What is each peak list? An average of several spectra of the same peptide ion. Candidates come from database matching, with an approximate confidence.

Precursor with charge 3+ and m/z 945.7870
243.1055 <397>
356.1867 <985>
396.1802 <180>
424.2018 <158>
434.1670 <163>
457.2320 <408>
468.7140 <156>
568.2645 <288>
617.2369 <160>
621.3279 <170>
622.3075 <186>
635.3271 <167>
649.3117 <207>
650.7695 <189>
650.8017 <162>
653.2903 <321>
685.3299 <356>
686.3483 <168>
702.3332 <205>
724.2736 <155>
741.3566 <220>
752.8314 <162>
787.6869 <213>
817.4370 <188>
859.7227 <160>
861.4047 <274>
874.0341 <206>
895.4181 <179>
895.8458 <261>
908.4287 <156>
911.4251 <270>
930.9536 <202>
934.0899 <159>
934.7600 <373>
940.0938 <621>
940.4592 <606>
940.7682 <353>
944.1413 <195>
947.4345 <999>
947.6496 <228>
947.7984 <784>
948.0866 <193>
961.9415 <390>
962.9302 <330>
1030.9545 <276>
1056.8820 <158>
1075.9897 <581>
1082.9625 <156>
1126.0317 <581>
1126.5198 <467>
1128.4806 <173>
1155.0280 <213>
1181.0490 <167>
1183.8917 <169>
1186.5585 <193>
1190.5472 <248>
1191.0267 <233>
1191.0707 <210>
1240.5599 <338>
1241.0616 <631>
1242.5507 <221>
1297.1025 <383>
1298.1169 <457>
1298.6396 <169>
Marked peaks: y5 (649.3117), y12(2+) (702.3332), y17(2+) (961.9415), y19(2+) +DI (1075.9897), y22(2+) +TEV (1240.5599), y23(2+) +L (1297.1025), b2 +NQ (243.1055), b3 +L (356.1867), b4 +T (457.2320), b6 +EV (685.3299), y10-CH4SO (1126.5198), y21-H2O(2+) (1181.0490), b5-H2O (568.2645), b8-H2O (895.4181), precursor-NH3(3+) (940.0938), y22(2+) isotope (1241.0616)
Sequences that fit:
#1 NQLTEVDISDFVAGRPEDEALDVM(+15.99)R | strong, 90%
Modified residues: oxidation on M24 | Chemical formula: C119H191N33O45S | Theoretical neutral mass: 2834.3393 Da | Bond coverage: 7 of 24

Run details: Species sampled: Zea mays. Precursors were fragmented using CID.